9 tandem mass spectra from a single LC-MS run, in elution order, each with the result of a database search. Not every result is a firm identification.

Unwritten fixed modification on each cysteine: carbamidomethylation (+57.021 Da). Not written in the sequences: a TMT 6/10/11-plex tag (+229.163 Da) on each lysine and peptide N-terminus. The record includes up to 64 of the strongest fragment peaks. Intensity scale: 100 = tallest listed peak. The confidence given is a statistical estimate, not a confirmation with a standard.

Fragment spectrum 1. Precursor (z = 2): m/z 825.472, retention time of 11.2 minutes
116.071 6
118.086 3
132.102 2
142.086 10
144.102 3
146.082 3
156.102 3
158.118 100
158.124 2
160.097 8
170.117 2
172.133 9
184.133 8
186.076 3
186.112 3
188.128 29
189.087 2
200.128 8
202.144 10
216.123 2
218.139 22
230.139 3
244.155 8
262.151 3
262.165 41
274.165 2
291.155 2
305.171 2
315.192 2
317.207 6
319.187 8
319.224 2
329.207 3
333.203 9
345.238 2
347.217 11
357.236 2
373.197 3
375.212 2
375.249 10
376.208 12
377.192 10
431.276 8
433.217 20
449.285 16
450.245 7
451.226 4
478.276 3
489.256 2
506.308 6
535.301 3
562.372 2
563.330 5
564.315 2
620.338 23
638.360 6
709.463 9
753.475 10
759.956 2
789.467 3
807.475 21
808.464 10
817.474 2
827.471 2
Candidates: unidentified
Measured neutral mass: 1648.929 Da

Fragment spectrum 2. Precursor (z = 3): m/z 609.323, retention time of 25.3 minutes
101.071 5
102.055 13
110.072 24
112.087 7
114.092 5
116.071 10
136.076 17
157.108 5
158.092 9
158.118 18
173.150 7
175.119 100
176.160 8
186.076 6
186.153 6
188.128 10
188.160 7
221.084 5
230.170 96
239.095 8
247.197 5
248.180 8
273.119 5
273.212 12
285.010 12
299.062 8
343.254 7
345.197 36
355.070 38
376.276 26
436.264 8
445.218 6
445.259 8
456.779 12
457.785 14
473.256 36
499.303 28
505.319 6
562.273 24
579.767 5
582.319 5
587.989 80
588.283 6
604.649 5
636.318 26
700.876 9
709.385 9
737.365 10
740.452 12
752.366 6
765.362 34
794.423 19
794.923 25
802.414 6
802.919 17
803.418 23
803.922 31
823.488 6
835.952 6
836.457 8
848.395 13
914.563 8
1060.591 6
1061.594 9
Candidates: {"DQYEM[Oxidation]PGKLDR": "very high, 99%"}
Modifications: oxidation on M5
Chemical formula: C73[13C]8H130N18[15N]2O25S
Calculated mass: 1824.9446 Da
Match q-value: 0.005
Organism: Mus musculus
Measured neutral mass: 1824.947 Da
Stretches of unproven order: P6-D10
Peak assignments: 175.12 = y1, 230.17 = intact tag, 587.99 = precursor-CH4SO+++, 345.20 = b1, 473.26 = b2, 765.36 = b4, 636.32 = b3, 136.08 = Imm-Y, 457.79 = y6++, 848.40 = b5-CH4SO, 102.06 = Imm-E, 740.45 = int. PGKLD, 737.37 = a4, 1061.59 = y7, 158.09 = y1-NH3, 914.56 = y6, 445.26 = a2, 112.09 = Imm-R-NH3, 273.12 = y2-NH3, 157.11 = y1-H2O, 101.07 = Imm-Q

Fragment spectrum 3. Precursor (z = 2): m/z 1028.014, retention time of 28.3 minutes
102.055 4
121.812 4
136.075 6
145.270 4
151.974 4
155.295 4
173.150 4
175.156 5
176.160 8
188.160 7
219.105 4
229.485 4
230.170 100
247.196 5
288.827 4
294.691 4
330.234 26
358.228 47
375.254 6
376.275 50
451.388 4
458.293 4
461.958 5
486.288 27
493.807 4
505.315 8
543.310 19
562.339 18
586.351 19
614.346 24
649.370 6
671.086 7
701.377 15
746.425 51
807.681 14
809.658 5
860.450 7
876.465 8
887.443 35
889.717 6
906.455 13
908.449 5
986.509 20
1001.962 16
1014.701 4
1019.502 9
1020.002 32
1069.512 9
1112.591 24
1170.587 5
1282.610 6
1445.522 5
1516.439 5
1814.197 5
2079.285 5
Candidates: {"QQGASGEVYCPSGEK": "very high, 99%"}
Modifications: only the fixed ones
Chemical formula: C81[13C]8H141N21[15N]2O30S
Calculated mass: 2054.0144 Da
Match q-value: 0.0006
Organism: Mus musculus
Measured neutral mass: 2054.013 Da
Stretches of unproven order: G6-E7
Peak assignments: 230.17 = intact tag, 746.43 = y5, 376.28 = y1, 358.23 = b1, 887.44 = b7, 486.29 = b2, 330.23 = a1, 614.35 = b4, 986.51 = b8, 543.31 = b3, 586.35 = a4, 562.34 = y3, 701.38 = b5, 906.46 = y6, 1019.50 = precursor-NH3++, 1069.51 = y7, 505.32 = y2, 649.37 = y4, 136.08 = Imm-Y, 102.06 = Imm-E, 458.29 = a2

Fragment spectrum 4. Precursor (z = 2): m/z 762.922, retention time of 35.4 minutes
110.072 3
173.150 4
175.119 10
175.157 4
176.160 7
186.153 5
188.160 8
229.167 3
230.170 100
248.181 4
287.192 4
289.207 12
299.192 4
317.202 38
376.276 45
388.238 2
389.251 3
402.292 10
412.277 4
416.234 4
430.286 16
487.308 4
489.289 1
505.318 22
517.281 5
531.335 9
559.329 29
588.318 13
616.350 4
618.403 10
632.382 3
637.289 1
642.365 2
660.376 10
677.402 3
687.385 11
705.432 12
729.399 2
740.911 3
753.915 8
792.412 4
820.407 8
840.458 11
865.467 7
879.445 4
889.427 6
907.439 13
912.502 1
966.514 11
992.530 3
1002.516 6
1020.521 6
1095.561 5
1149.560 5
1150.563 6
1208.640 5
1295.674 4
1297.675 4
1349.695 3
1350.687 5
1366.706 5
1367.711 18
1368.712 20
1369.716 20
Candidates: {"SLETCSIEK": "very high, 99%"}
Modifications: only the fixed ones
Chemical formula: C59[13C]8H115N13[15N]2O22S
Calculated mass: 1523.8271 Da
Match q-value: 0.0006
Organism: Mus musculus
Measured neutral mass: 1523.829 Da
Stretches of unproven order: none
Peak assignments: 230.17 = intact tag, 376.28 = y1, 317.20 = b1, 559.33 = b3, 505.32 = y2, 430.29 = b2, 907.44 = b6, 289.21 = a1, 705.43 = y4, 966.51 = y6, 402.29 = a2, 618.40 = y3, 660.38 = b4, 531.34 = a3, 753.92 = precursor-H2O++, 820.41 = b5, 865.47 = y5, 889.43 = b6-H2O, 1020.52 = b7, 1150.56 = b8 iso1, 1002.52 = b7-H2O, 1095.56 = y7, 1208.64 = y8, 1149.56 = b8, 879.45 = a6, 792.41 = a5, 412.28 = b2-H2O, 487.31 = y2-H2O, 632.38 = a4, 992.53 = a7, 642.37 = b4-H2O

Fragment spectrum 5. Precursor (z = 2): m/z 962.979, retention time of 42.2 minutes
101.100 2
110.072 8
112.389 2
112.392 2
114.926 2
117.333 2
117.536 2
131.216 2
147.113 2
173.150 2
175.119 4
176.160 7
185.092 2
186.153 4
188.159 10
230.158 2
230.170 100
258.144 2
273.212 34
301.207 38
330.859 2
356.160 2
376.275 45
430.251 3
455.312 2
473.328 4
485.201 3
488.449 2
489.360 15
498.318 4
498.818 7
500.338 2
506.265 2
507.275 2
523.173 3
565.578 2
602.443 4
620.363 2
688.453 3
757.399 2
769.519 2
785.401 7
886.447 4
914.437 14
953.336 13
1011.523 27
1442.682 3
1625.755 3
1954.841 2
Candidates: unknown
Measured neutral mass: 1923.943 Da

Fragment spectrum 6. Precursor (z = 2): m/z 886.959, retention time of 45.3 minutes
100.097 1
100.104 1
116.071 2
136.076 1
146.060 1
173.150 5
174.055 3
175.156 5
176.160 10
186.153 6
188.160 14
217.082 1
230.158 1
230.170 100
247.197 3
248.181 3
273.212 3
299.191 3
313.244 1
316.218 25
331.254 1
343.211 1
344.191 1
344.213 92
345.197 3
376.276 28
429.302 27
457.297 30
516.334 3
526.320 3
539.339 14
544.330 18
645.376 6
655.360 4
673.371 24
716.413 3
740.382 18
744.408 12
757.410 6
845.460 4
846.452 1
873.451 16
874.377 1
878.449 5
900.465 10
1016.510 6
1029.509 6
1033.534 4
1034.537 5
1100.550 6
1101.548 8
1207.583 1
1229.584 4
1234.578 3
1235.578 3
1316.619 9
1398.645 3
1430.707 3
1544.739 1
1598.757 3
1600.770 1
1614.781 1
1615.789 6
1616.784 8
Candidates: none found
Measured neutral mass: 1771.903 Da

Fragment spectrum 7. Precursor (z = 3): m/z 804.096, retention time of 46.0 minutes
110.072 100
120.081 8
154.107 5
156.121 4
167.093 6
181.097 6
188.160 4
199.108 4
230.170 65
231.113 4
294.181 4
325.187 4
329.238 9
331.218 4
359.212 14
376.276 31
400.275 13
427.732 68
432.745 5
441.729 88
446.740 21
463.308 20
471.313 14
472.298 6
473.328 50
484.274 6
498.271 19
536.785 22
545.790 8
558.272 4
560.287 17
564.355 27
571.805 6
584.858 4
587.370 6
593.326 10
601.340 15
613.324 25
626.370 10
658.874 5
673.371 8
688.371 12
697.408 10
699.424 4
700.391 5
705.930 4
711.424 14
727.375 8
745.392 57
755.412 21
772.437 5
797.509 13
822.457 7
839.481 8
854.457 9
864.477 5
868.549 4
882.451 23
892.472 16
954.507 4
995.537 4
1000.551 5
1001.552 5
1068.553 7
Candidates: {"EIESGHIFTVNDQFTSK": "very high, 99%"}
Modifications: only the fixed ones
Chemical formula: C102[13C]8H170N24[15N]2O34
Calculated mass: 2409.2582 Da
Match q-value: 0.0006
Measured neutral mass: 2409.266 Da
Stretches of unproven order: T9-V10
Peak assignments: 110.07 = Imm-H, 441.73 = b6++, 230.17 = intact tag, 745.39 = b5, 376.28 = y1, 564.36 = y3, 613.32 = b9-H2O++, 882.45 = b6, 463.31 = y2, 498.27 = b7++, 601.34 = b3, 711.42 = y4, 359.21 = b1, 688.37 = b4, 854.46 = a6, 839.48 = y5, 120.08 = Imm-F, 727.38 = b5-H2O, 1068.55 = y7, 822.46 = y5-NH3, 472.30 = b2, 571.81 = b8++, 331.22 = a1, 995.54 = b7, 954.51 = y6

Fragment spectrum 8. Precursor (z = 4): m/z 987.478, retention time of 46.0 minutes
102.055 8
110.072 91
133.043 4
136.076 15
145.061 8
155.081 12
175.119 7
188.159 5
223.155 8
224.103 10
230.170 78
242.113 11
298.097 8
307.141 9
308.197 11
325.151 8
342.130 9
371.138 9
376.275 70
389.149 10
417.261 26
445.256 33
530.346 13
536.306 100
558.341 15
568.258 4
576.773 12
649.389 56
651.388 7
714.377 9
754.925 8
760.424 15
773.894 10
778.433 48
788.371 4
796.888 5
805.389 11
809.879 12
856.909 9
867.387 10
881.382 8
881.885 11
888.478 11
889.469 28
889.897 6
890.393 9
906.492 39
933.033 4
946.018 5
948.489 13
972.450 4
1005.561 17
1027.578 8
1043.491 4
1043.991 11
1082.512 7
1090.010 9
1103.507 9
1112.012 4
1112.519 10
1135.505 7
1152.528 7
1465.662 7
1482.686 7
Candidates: no peptide assigned
Measured neutral mass: 3945.883 Da

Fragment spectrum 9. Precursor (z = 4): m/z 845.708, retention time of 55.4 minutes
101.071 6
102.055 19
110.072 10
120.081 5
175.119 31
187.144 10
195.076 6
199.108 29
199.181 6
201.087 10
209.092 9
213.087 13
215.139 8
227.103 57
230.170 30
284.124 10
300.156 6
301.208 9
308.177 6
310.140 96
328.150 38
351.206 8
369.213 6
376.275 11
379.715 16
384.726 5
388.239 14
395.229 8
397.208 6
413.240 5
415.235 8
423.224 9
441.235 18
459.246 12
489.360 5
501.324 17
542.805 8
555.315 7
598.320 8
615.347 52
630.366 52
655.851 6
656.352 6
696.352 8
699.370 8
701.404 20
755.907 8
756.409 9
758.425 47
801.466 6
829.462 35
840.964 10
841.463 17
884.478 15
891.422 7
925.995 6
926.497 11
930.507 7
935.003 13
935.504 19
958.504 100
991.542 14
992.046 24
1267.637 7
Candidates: {"ASLEAGAEPETIITSGLISPEGLAIDHFRR": "very high, 99%"}
Modifications: only the fixed ones
Chemical formula: C146[13C]4H244N39[15N]O48
Calculated mass: 3378.7986 Da
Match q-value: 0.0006
Measured neutral mass: 3378.803 Da
Stretches of unproven order: P9-I12, G16-L17, P20-E21, G22-D26, H27-R29
Peak assignments: 958.50 = b8, 310.14 = int. PET-H2O, 227.10 = int. EP, 630.37 = b4, 615.35 = y4, 758.43 = b6, 328.15 = int. PET, 829.46 = b7, 175.12 = y1, 230.17 = intact tag, 199.11 = int. EP-CO, 992.05 = y18++ iso1, 701.40 = b5, 102.06 = Imm-E, 935.50 = y17++ iso1, 441.24 = int. HFR, 841.46 = y15++ iso1, 501.32 = b3, 884.48 = y16++, 991.54 = y18++, 388.24 = b2, 935.00 = y17++, 926.50 = y17-NH3++, 187.14 = int. TI-CO, 201.09 = int. EA, 284.12 = int. PEG, 840.96 = y15++, 110.07 = Imm-H, 209.09 = int. EP-H2O, 301.21 = b1, 756.41 = y13++ iso1, 598.32 = y4-NH3, 755.91 = y13++, 215.14 = int. TI, 542.81 = y9++, 699.37 = y12++, 1267.64 = b11-H2O, 930.51 = a8, 801.47 = a7, 656.35 = y11++ iso1, 308.18 = y4++, 397.21 = int. PEGL, 655.85 = y11++, 300.16 = int. EGL, 926.00 = y17-H2O++, 120.08 = Imm-F, 413.24 = int. LAID

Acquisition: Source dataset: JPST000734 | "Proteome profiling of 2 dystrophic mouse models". Organism of origin: Mus musculus. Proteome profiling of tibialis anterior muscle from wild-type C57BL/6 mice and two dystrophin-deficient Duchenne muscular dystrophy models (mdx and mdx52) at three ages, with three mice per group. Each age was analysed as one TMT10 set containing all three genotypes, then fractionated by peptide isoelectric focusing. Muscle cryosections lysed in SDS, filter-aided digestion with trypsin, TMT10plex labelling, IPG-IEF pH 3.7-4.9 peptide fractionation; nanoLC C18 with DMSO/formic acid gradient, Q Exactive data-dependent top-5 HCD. Sample details: strain: C57BL/6 background; material: tibialis anterior muscle; health: mixed: healthy and Duchenne muscular dystrophy models; multiplexed genotypes: wild type, mdx, mdx52 (3 mice each); fraction: IEF fraction 53. Cleavage enzyme: trypsin. MS instrument: Q Exactive | fragmentation: HCD.